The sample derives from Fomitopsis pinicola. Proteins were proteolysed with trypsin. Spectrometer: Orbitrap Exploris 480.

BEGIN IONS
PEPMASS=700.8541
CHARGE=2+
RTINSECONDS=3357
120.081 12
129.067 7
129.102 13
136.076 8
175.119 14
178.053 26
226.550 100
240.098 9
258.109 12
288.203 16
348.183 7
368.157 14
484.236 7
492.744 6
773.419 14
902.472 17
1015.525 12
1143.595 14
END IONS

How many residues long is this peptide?
It has 12 residues.

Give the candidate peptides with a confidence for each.
EQQLEAEVADLR 99%

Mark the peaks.
y1 175.119, y2 288.203, y7 773.419, y8 902.472, y10 1143.595, b2 258.109, b2-18 240.098, b3-18 368.157

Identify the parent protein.
Uncharacterized protein (DAEQUDRAFT_729270, A0A165NQ69, Daedalea quercina), residues 1016 to 1027; the same sequence is also encoded elsewhere (other genes: 1).

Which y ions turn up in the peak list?
y1, y2, y7, y8 and y10.

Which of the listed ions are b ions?
b2.